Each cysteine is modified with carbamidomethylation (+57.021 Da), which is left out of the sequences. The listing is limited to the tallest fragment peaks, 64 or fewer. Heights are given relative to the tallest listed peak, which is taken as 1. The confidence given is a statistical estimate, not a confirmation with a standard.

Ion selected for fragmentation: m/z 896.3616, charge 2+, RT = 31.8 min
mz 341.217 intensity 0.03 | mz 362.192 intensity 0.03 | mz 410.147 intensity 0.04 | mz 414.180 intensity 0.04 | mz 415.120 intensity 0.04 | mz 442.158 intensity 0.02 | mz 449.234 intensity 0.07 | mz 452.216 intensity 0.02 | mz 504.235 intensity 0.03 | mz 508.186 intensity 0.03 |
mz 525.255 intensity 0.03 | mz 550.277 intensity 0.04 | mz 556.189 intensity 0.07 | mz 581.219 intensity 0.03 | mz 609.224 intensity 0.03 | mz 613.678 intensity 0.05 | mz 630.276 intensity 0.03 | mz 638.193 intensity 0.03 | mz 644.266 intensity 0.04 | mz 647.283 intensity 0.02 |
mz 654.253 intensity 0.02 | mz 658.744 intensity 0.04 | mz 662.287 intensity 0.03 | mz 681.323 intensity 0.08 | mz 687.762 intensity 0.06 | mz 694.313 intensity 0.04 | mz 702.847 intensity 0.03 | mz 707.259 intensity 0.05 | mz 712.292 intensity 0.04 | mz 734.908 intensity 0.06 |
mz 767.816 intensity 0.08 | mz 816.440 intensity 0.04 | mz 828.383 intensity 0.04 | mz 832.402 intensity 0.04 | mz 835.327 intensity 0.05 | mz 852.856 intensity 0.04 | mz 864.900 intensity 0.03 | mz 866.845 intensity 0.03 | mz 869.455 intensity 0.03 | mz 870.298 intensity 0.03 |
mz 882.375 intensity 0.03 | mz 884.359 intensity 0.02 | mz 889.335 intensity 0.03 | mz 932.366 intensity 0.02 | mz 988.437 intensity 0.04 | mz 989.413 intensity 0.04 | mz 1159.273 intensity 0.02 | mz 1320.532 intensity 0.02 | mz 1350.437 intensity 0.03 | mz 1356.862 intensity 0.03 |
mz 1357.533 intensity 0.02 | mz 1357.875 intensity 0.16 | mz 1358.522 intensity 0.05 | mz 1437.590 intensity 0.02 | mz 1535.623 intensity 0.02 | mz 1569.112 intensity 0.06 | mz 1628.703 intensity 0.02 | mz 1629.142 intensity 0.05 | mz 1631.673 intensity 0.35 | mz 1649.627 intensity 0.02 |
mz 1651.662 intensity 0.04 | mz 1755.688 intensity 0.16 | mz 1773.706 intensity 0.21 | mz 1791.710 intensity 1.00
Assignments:
- 449.234: y4
- 550.277: y5
- 644.266: b6
- 681.323: y6
- 767.816: y13++
- 828.383: y7
- 988.437: y8
- 1437.590: y12
- 1631.673: y14
- 1791.710: precursor
Proposed peptide: CPPSTTCCFMTSSQK
Assignment confidence: secure, 99%
Elemental formula: C71H114N20O26S4
Calculated mass: 1790.7096 Da
Precursor error: -0.5 ppm
Share of listed intensity explained: 43%
Source protein: Granulin a (grna, A0A8C9Y2V5)
Stretches of unproven order: S4-T6, S12-K15

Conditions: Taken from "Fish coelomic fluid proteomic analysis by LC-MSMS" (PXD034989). Proteins were digested with trypsin. Measurements were performed with timsTOF Pro as the instrument.